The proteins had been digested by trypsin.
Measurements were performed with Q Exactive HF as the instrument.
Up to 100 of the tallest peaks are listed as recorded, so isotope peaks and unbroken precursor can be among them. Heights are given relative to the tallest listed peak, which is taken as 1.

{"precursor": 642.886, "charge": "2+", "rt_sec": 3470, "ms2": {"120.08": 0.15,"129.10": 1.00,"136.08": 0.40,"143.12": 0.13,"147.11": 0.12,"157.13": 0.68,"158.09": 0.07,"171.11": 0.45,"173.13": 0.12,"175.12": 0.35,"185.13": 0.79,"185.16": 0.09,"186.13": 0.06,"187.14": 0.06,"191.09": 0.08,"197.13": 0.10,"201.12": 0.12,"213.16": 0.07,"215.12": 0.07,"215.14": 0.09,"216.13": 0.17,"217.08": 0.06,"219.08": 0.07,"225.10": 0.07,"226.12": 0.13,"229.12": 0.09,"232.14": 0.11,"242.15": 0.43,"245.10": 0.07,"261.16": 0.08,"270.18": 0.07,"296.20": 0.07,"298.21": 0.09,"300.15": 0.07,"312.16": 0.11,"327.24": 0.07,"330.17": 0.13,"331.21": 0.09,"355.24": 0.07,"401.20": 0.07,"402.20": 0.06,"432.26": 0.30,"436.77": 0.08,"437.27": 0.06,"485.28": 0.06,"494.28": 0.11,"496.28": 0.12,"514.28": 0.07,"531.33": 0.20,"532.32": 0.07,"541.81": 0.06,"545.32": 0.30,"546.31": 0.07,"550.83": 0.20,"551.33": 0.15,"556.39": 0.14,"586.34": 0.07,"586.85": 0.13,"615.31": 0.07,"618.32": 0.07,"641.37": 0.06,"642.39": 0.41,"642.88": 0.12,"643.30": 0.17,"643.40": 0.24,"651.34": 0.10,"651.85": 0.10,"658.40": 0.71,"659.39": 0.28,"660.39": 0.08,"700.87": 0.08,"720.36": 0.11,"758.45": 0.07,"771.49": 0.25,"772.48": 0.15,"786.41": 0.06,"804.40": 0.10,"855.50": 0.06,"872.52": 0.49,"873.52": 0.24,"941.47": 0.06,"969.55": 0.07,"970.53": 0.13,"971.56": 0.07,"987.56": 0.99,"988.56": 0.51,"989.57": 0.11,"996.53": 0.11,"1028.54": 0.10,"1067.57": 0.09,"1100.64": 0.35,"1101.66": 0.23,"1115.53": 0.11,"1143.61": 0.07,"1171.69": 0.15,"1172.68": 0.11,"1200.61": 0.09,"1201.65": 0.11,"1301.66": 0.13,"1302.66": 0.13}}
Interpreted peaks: 175.12 is y1 | 545.32 is y4 | 658.40 is y5 | 771.49 is y6 | 872.52 is y7 | 436.77 is y7²⁺ | 987.56 is y8 | 494.28 is y8²⁺ | 1100.64 is y9 | 550.83 is y9²⁺ | 1171.69 is y10 | 586.34 is y10²⁺ | 185.13 is b2 | 298.21 is b3 | 514.28 is b5 | 158.09 is y1-NH3 | 855.50 is y7-NH3 | 969.55 is y8-H2O | 970.53 is y8-NH3 | 485.28 is y8-H2O²⁺ | 541.81 is y9-H2O²⁺ | 496.28 is b5-H2O | 157.13 is a2 | 642.88 is p²⁺ | 187.14 is internal TI-CO | 197.13 is internal TI-H2O | 201.12 is internal ID-CO | 215.14 is internal TI | 217.08 is internal DT | 229.12 is internal ID | 300.15 is internal AID | 312.16 is internal IDT-H2O | 330.17 is internal IDT | 401.20 is internal AIDT | 551.33 is y9²⁺+i | 873.52 is y7+i | 988.56 is y8+i
Hits:
- LAIDTIINQKR (uncertain)
- IAIDTIINQKR (uncertain)
I/L variants: identical fragment masses.